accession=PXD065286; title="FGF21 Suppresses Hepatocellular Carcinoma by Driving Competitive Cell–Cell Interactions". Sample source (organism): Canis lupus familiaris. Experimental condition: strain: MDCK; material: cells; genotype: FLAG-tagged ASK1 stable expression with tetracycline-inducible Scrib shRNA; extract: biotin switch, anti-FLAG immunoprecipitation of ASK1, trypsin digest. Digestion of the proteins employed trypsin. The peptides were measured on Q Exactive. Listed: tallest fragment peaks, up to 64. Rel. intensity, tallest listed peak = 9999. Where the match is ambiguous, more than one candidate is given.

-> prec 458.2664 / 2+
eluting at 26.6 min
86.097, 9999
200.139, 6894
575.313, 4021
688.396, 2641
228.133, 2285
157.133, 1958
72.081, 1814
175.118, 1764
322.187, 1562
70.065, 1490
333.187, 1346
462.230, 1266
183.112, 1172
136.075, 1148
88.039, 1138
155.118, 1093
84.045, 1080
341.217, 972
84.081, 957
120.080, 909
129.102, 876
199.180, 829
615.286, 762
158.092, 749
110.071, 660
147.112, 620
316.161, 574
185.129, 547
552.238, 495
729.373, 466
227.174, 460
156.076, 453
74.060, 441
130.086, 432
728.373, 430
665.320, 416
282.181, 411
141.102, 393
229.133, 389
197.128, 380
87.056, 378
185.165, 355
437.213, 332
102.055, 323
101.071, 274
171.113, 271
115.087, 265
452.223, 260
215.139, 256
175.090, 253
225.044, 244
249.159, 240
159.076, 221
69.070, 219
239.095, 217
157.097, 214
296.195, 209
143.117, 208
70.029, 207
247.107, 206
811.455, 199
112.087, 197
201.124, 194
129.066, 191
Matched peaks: 175.118 -> y1 +R; 333.187 -> y3 +SA; 462.230 -> y4 +E; 575.313 -> y5 +L; 688.396 -> y6 +I; 228.133 -> b2 +NL; 341.217 -> b3 +I; 158.092 -> y1-NH3; 316.161 -> y3-NH3; 87.056 -> a1; 200.139 -> a2; 159.076 -> internal SA; 199.180 -> internal LI-CO; 227.174 -> internal LI; 84.045 -> E-H2O immonium; 86.097 -> L/I immonium; 102.055 -> E immonium; 112.087 -> R-NH3 immonium
Peptide: NLILESAR (confidence 99%)
Mods: none
Calculated monoisotopic mass: 914.5185 Da
Cleavages seen: 5 of 7
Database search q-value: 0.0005
Protein match: transketolase (TKT, A0A8P0P403)